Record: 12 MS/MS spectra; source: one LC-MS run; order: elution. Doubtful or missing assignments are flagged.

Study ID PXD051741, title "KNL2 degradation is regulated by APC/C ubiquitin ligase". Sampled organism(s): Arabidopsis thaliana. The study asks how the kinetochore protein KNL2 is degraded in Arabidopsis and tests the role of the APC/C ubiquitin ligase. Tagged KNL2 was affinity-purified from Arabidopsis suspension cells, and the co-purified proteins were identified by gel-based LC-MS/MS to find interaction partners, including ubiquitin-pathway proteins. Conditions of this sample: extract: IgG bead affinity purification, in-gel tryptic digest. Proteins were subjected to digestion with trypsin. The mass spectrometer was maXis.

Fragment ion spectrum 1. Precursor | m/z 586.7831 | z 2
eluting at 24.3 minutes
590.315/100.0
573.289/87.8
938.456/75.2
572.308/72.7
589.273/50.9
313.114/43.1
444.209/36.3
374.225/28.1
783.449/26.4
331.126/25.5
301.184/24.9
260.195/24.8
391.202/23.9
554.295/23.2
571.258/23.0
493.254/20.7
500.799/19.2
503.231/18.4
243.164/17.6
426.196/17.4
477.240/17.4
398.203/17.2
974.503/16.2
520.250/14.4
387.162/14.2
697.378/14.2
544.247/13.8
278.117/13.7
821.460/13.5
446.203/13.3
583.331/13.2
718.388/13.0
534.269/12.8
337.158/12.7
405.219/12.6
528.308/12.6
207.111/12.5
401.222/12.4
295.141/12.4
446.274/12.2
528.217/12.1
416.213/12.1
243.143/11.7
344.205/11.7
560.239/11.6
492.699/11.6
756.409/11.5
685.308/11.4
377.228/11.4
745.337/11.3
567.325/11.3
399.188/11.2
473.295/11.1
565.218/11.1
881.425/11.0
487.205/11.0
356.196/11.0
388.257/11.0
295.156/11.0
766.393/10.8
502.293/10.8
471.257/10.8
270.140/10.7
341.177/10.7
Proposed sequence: AYGESYNAVAK, 90%
Precursor neutral mass: 1171.552 Da
Annotation:
207.111 a2
243.143 y5-NH3²⁺
388.257 y4
502.293 y5
881.425 y8
938.456 y9

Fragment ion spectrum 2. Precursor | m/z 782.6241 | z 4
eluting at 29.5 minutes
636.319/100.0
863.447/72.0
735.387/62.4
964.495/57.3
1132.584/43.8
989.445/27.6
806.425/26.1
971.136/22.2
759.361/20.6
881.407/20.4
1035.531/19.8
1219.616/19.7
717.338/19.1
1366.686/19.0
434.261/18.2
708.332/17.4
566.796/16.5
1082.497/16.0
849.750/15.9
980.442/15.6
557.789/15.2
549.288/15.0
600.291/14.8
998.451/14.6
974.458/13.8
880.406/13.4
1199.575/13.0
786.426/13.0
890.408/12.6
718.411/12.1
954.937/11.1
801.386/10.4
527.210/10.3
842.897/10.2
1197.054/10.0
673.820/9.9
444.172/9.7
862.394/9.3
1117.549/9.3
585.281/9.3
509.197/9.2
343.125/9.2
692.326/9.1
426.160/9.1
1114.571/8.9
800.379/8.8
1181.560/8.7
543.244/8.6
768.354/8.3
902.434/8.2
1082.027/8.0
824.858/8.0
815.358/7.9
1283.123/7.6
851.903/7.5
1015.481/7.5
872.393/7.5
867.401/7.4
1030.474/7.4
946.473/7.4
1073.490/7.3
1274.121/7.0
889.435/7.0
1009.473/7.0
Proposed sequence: TDGSTTPAYAHGQHHSIFSPATGAVSDSSLK, 99%
Precursor neutral mass: 3126.467 Da
Annotation:
343.125 b4-H2O
434.261 y4
444.172 b5-H2O
549.288 y5
557.789 y12-H2O²⁺
566.796 y12²⁺
636.319 y6
735.387 y7
806.425 y8
824.858 b16²⁺
863.447 y9
872.393 b17-H2O²⁺
881.407 b17²⁺
889.435 y26³⁺
954.937 b18²⁺
964.495 y10
971.136 y29³⁺
989.445 b19-H2O²⁺
998.451 b19²⁺
1009.473 y30³⁺
1035.531 y11
1073.490 b21-H2O²⁺
1082.027 y21²⁺
1082.497 b21²⁺
1114.571 y12-H2O
1117.549 y22²⁺
1132.584 y12
1197.054 b24²⁺
1219.616 y13
1274.121 y25-H2O²⁺
1283.123 y25²⁺
1366.686 y14

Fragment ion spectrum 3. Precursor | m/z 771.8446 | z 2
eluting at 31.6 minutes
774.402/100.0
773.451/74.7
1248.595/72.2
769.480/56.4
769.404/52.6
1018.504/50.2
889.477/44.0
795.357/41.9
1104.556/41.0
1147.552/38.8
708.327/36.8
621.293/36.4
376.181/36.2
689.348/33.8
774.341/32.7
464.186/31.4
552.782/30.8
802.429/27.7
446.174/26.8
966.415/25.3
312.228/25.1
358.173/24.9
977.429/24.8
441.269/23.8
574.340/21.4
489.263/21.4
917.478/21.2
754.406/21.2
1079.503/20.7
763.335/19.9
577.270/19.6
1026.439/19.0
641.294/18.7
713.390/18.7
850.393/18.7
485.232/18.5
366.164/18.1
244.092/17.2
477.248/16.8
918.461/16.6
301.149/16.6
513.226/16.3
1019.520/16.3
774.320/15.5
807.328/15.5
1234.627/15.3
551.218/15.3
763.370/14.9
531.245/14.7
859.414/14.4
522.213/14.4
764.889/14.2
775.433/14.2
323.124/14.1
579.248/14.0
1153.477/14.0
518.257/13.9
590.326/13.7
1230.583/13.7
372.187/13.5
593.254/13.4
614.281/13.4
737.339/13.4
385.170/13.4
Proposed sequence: (pyro)-QHSQLDDFAQNEK, 90%
Precursor neutral mass: 1541.675 Da
Annotation:
372.187 y3-H2O
446.174 b4-H2O
464.186 b4
513.226 b9²⁺
518.257 y4
531.245 y9-H2O²⁺
577.270 b5
763.335 precursor-NH3²⁺
807.328 b7
966.415 y8
1079.503 y9
1153.477 b10

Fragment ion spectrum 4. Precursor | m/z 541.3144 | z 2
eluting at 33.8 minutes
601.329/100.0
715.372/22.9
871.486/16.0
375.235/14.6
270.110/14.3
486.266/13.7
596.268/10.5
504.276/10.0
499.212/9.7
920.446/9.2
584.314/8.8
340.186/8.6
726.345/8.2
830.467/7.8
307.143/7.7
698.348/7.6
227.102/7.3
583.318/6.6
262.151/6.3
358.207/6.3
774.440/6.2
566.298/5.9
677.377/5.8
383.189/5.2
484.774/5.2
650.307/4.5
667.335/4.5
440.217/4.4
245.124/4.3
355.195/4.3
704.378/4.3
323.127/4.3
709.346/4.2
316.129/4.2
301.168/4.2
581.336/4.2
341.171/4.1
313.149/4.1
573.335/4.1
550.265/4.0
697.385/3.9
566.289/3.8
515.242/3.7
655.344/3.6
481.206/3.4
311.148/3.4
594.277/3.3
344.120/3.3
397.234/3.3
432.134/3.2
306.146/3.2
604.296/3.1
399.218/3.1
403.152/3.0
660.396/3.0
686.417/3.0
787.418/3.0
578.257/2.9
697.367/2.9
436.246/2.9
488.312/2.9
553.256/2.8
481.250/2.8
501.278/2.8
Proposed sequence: IPPNTADLLK, 90%
Precursor neutral mass: 1080.614 Da
Annotation:
436.246 y8²⁺
484.774 y9²⁺
488.312 y4
660.396 y6
709.346 b7
774.440 y7
871.486 y8

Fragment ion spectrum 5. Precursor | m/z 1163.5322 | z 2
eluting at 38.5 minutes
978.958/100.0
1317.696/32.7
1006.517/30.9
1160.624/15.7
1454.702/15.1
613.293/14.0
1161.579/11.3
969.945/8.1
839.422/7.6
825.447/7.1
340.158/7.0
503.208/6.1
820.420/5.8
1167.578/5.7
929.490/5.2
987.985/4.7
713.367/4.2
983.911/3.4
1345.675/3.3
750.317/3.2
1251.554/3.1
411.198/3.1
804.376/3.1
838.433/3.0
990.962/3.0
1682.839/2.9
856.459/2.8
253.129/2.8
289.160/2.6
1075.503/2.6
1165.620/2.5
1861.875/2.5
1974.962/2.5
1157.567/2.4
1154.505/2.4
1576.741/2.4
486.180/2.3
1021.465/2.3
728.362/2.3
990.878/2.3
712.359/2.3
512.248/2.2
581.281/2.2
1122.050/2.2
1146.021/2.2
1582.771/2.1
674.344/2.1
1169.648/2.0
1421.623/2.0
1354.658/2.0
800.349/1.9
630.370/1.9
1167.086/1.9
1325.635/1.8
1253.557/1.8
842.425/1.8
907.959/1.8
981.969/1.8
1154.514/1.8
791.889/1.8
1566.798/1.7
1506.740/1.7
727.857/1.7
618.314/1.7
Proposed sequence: LEESQNQFVETSALEEETDK, 60%
Precursor neutral mass: 2325.050 Da
Annotation:
750.317 y6
804.376 y14-H2O²⁺
1021.465 y9
1075.503 b9
1154.514 precursor-H2O²⁺
1251.554 y11
1576.741 b14

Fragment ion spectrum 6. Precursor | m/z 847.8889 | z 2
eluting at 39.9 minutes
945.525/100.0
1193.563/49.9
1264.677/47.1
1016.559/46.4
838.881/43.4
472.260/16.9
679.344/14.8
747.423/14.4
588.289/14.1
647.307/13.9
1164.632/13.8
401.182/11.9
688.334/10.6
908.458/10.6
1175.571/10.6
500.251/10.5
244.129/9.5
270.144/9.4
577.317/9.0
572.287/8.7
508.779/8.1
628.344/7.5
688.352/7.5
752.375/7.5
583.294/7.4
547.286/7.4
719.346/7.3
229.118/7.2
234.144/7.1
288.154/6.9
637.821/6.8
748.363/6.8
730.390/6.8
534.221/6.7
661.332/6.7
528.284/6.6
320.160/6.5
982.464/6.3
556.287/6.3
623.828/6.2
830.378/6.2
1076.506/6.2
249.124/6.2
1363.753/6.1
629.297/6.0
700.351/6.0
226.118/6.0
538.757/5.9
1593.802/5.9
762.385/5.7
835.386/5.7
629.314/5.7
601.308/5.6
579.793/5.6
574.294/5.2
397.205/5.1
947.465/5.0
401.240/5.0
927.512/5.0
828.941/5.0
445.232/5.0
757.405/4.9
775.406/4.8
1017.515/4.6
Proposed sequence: EEDKPNFFGSFYSK, 99%
Precursor neutral mass: 1693.763 Da
Annotation:
234.144 y2
397.205 y3
588.289 y10-H2O²⁺
661.332 y11²⁺
688.334 y6
835.386 y7
838.881 precursor-H2O²⁺
982.464 y8
1175.571 y10-H2O
1193.563 y10
Likely also present: VETGM(ox)IKPGM(ox)VVTFAPTGLTTEVK [z=3] - b2 229.118, b5 534.221, y5 577.317, b6 647.307, y7 747.423, y9 945.525, y10 1016.559, b10 1076.506, y12 1264.677, b15 1593.802

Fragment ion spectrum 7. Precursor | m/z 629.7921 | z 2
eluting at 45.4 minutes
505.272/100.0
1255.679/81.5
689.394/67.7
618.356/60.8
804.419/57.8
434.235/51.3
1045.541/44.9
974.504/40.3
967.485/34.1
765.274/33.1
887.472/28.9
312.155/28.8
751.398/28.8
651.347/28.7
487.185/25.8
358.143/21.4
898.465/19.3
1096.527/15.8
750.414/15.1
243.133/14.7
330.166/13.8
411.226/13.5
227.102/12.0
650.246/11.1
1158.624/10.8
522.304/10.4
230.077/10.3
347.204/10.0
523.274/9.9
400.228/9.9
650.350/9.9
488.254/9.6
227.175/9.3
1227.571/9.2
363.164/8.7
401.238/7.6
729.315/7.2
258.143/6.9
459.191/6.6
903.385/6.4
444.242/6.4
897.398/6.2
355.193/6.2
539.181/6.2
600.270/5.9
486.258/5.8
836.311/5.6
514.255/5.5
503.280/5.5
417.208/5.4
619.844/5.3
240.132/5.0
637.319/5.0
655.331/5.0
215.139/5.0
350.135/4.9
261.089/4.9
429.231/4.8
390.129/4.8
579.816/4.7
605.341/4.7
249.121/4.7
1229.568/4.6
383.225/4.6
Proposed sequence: DNMFTFNIEK, 90%
Precursor neutral mass: 1257.570 Da
Annotation:
230.077 b2
258.143 y2-H2O
486.258 y4-NH3
503.280 y4
650.350 y5
751.398 y6
898.465 y7

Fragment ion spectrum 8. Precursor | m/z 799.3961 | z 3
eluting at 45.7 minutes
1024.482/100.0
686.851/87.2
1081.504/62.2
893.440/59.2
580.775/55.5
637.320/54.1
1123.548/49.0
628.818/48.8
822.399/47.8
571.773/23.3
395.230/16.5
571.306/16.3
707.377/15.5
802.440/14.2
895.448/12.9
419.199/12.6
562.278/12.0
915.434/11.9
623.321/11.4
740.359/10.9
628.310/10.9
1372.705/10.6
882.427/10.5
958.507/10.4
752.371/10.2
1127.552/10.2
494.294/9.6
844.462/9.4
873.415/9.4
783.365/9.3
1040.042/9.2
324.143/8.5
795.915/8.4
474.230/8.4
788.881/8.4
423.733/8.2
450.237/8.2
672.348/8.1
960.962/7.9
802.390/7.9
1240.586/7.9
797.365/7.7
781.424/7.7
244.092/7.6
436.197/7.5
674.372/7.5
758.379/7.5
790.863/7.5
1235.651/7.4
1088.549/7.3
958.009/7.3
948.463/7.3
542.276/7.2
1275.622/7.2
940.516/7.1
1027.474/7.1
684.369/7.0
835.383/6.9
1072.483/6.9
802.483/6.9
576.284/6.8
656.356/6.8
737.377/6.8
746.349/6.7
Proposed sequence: HWPHISISDSLVMADSAVTMAK, 90%
Precursor neutral mass: 2395.166 Da
Annotation:
324.143 b2
450.237 y4
562.278 y11²⁺
571.773 b10-H2O²⁺
580.775 b10²⁺
628.310 b11-H2O²⁺
637.320 b11²⁺
686.851 b12²⁺
707.377 y7
740.359 b6-H2O
752.371 b13²⁺
758.379 b6
822.399 y8
893.440 y9
915.434 b17-H2O²⁺
958.507 b8
1024.482 y10
1123.548 y11
1372.705 b12

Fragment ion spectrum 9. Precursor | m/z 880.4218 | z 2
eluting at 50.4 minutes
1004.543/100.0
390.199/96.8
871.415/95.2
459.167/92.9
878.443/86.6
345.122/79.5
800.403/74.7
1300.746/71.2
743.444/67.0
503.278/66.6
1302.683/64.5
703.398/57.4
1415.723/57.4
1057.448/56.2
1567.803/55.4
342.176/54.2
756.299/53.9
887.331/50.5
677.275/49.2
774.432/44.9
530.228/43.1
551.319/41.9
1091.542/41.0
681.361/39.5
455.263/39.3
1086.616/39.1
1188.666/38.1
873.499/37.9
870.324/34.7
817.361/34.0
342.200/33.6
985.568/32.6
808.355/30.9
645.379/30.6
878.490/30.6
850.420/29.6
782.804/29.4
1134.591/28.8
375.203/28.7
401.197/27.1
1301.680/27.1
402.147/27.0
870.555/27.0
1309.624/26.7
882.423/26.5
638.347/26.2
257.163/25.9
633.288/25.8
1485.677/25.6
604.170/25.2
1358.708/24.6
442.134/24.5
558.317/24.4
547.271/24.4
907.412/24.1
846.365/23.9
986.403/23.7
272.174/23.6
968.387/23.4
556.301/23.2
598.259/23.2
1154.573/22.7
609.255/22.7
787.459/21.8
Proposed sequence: C(cam)PSGGPAEMVASLLDQK, 99%
Precursor neutral mass: 1758.829 Da
Annotation:
257.163 y2-H2O
342.200 int LLD
345.122 b3
390.199 y3
402.147 b4
459.167 b5
503.278 y4
609.255 b7-H2O
703.398 y6
756.299 b8
774.432 y7
800.403 y16²⁺
871.415 precursor-H2O²⁺
873.499 y8
887.331 b9
968.387 b10-H2O
986.403 b10
1004.543 y9
1057.448 b11
1301.680 y12
1358.708 y13
1415.723 y14
1485.677 b15

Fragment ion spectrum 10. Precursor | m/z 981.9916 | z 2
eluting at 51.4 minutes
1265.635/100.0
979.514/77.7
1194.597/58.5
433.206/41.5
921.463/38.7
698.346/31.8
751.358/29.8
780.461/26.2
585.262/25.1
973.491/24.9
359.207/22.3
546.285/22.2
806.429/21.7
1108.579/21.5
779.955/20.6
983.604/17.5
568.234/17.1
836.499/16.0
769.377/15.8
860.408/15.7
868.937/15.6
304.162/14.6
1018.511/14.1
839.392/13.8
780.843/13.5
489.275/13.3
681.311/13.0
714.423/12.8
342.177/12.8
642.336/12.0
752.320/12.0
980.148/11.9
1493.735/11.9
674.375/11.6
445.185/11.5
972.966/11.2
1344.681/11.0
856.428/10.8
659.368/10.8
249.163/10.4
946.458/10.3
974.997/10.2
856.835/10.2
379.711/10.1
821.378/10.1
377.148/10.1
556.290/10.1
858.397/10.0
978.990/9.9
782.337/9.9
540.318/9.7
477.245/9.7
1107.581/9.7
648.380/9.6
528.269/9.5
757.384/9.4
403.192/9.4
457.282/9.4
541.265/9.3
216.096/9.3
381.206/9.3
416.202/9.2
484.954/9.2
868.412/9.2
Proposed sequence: LNNQDIASSVDFLIEER, 99%
Precursor neutral mass: 1961.969 Da
Annotation:
304.162 y2
342.177 b3
433.206 y3
528.269 y4-H2O
546.285 y4
568.234 b5-NH3
585.262 b5
642.336 y5-NH3
659.368 y5
681.311 b6-NH3
698.346 b6
769.377 b7
806.429 y6
839.392 b8-NH3
856.428 b8
868.412 y15²⁺
921.463 y7
973.491 precursor-NH3²⁺
1107.581 y9
1194.597 y10
1265.635 y11
1493.735 y13

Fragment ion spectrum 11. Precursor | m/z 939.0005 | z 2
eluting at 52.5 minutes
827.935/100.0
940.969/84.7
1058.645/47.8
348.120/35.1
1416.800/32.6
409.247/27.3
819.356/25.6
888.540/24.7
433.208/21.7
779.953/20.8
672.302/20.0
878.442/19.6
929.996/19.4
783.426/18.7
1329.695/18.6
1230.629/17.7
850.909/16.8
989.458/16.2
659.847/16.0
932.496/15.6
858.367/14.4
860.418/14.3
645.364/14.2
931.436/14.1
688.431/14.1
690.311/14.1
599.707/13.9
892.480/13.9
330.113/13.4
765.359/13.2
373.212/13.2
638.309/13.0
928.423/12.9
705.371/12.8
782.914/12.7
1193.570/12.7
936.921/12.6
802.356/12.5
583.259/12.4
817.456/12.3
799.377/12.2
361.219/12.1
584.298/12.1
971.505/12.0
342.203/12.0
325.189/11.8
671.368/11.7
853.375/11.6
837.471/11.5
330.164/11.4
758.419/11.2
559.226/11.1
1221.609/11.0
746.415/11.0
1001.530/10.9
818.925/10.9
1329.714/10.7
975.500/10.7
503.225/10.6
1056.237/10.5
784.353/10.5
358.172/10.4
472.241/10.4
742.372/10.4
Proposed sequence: MSEITQEGISLVEVITK, 90%
Precursor neutral mass: 1875.986 Da
Annotation:
330.113 b3-H2O
330.164 int SEI
342.203 int LVE
348.120 b3
472.241 int EITQ
672.302 b6-H2O
688.431 y6
690.311 b6
819.356 b7
858.367 b8-H2O
888.540 y8
929.996 precursor-H2O²⁺
989.458 b9
1058.645 y10
1416.800 y13

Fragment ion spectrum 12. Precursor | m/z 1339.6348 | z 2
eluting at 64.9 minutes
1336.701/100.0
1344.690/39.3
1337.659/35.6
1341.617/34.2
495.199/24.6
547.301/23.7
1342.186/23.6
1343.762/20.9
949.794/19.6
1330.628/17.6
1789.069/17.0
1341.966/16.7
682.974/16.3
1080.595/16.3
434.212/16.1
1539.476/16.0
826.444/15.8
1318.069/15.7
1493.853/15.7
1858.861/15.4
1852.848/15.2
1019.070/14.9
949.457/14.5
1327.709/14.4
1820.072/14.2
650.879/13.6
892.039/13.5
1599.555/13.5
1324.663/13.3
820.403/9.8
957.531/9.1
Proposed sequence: SAADLVIESLEQDGTEAESWLC(cam)VR, 60%
Precursor neutral mass: 2677.255 Da
Annotation:
434.212 y3
547.301 y4
820.403 y6
949.457 y7
1330.628 precursor-H2O²⁺
1858.861 b18